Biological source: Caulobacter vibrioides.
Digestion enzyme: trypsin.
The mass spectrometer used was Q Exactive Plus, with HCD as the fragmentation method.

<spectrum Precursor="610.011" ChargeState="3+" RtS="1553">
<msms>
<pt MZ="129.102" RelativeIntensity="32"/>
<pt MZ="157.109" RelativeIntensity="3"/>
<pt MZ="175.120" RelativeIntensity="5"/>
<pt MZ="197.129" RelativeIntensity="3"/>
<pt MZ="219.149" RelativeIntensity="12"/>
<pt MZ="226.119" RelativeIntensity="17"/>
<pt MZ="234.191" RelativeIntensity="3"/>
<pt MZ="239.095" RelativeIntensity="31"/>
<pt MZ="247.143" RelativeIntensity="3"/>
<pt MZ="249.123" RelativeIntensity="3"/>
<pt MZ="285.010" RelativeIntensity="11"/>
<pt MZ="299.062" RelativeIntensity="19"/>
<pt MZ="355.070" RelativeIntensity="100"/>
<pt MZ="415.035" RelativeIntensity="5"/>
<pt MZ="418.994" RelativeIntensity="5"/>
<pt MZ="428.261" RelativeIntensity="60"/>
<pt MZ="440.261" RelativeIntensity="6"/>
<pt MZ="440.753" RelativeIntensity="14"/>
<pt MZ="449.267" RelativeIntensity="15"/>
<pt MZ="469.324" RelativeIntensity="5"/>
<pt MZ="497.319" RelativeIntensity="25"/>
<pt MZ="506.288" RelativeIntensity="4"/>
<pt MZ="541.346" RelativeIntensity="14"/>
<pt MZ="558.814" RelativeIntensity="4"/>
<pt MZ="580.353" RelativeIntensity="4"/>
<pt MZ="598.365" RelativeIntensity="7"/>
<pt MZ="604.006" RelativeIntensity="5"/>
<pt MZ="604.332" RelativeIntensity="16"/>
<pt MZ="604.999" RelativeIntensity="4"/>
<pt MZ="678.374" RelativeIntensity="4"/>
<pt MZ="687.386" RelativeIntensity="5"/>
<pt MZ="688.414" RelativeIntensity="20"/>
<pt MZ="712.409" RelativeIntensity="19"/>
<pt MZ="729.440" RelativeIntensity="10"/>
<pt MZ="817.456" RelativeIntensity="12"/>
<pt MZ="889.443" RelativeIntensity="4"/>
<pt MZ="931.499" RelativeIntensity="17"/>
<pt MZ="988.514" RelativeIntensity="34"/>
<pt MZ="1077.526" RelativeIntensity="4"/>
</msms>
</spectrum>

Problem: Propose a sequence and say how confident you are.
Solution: RVAAVTNKGNEFIPVGR
Confidence: firm, 99%

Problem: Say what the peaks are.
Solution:
- 157.109: y1-H2O
- 175.120: y1
- 197.129: int PV
- 428.261: y4
- 440.261: b9-H2O²⁺
- 440.753: b9-NH3²⁺
- 449.267: b9²⁺
- 469.324: a5
- 497.319: b5
- 506.288: b10²⁺
- 541.346: y5
- 558.814: y10²⁺
- 580.353: b6-H2O
- 598.365: b6
- 604.006: parent-H2O³⁺
- 604.332: parent-NH3³⁺
- 688.414: y6
- 712.409: b7
- 817.456: y7
- 931.499: y8
- 988.514: y9

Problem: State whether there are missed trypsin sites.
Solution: 2, after R1 and K8.

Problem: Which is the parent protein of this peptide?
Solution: Phosphogluconate dehydratase (edd, A0A0H3CB86), residues 266 to 282.

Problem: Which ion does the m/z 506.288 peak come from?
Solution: The ion observed at m/z 506.288 is b10²⁺. It represents the first 10 residues (RVAAVTNKGN), charge 2+.